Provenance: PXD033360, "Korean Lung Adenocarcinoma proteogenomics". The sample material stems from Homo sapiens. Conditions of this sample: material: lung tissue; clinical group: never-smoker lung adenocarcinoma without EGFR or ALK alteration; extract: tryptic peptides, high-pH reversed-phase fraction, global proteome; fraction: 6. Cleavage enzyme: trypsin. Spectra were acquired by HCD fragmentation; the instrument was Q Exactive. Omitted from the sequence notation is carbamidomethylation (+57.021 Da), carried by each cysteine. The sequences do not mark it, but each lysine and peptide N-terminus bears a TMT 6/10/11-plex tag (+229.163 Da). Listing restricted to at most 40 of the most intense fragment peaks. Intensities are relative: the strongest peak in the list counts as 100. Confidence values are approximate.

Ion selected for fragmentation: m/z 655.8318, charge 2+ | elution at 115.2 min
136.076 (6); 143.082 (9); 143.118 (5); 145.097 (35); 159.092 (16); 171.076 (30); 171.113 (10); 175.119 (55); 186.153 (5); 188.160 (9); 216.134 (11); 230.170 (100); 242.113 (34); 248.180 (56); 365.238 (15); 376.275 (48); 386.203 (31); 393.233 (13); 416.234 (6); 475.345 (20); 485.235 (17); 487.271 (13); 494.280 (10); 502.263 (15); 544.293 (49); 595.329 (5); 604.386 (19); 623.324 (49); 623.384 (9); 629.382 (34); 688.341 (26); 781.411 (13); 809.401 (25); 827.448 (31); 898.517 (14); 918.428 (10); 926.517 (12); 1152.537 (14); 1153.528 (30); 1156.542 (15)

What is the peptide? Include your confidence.
#1 YTEWPTER | almost certain, 99%

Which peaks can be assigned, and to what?
230.170 intact tag
175.119 y1
623.324 b3
688.341 y5
809.401 b4
485.235 y4-NH3
159.092 imm. W
365.238 a1
502.263 y4
781.411 a4
393.233 b1
918.428 y7
494.280 b2
136.076 imm. Y
595.329 a3

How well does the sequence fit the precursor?
With a calculated m/z of 655.8326, the error comes to -1.2 ppm.

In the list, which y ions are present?
y1, y4, y5 and y7.

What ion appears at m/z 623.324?
The ion b3 accounts for m/z 623.324: the first 3 residues (YTE), charge 1+.

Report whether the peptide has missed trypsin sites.
It has none.